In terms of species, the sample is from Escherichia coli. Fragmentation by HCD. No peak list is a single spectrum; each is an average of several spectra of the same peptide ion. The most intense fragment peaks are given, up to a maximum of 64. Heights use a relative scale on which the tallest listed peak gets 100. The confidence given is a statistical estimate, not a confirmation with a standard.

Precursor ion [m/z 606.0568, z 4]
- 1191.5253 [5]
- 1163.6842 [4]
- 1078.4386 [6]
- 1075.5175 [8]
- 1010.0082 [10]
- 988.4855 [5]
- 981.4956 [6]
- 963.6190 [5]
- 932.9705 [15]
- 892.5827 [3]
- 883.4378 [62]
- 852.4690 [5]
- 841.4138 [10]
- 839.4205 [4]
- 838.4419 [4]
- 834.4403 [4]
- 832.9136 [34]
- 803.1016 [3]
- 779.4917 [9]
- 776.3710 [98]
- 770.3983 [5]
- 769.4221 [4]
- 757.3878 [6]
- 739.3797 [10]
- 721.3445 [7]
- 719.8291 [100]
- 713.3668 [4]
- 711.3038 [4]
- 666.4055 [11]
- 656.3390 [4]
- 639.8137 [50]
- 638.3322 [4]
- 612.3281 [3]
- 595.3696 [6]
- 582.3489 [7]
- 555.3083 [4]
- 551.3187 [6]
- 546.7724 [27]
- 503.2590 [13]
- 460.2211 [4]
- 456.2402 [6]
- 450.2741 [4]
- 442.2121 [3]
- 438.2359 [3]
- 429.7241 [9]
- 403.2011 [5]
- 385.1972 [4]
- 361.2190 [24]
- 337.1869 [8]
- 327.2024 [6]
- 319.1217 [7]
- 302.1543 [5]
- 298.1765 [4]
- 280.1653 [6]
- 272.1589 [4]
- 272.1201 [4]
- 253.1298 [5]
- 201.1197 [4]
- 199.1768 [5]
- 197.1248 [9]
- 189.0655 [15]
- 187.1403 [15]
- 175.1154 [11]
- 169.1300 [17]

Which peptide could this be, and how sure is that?
1. GMLTGPVTILC(cam)WSFPREDVSR - almost certain, 99%

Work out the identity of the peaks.
169.1300 int PV-CO
197.1248 int PV
201.1197 int VT
272.1589 int LTG
280.1653 int PVT-H2O
298.1765 int PVT
302.1543 b3
361.2190 y3
403.2011 b4
429.7241 y7 2+
442.2121 b5-H2O
460.2211 b5
503.2590 y8 2+
546.7724 y9 2+
638.3322 b7-H2O
639.8137 y10 2+
656.3390 b7
719.8291 y11 2+
739.3797 b8-H2O
757.3878 b8
776.3710 y12 2+
832.9136 y13 2+
841.4138 y7-NH3
852.4690 b9-H2O
883.4378 y14 2+
932.9705 y15 2+
981.4956 y16 2+
988.4855 y8-NH3
1010.0082 y17 2+
1075.5175 y9-NH3

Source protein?
5-methyltetrahydropteroyltriglutamate--homocysteine methyltransferase (metE, P25665), residues 550 to 570.

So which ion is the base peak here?
The ion at m/z 719.8291 is y11 2+, corresponding to the last 11 residues (CWSFPREDVSR), charge 2+.

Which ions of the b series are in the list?
b3, b4, b5, b7 and b8.

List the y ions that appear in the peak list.
y3, y7, y8, y9, y10, y11, y12, y13, y14, y15, y16 and y17.